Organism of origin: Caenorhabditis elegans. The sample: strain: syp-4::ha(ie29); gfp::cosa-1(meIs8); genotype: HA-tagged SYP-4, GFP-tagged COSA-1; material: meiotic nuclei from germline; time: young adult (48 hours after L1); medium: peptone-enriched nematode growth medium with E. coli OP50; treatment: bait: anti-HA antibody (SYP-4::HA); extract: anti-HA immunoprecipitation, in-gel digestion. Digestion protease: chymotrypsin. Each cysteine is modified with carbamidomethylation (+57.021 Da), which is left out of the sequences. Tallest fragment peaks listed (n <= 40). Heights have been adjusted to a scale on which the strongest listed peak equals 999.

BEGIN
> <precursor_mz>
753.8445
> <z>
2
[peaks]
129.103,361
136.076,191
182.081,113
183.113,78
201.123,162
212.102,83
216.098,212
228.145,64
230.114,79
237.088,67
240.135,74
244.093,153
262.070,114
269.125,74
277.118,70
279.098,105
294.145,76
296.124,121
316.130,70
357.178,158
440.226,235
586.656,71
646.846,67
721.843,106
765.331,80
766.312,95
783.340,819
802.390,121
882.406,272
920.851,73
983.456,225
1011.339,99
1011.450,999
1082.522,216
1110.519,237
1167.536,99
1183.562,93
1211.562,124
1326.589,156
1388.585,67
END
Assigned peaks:
182.081,y1
296.124,y2
228.145,b2
440.226,b4
783.340,b8
882.406,b9
1011.450,b10
1110.519,b11
1211.562,b12
279.098,y2-NH3
765.331,b8-H2O
766.312,b8-NH3
983.456,a10
1082.522,a11
183.113,int. VT-H2O
201.123,int. VT
216.098,int. TN
136.076,imm Y
Likeliest peptide: RAPDNGGDVEVTNY (99%)
Mods: none
Calculated mass: 1505.6746 Da
Error: -0.1 ppm
Matched intensity: 65%
Protein match: Tyrosine--tRNA ligase (yars-1, G5ED95)
Neutral mass: 1505.674 Da
Peptide ends: one end was not made by the enzyme
Order not shown by the fragments: R1-A2, P3-D4, N5-D8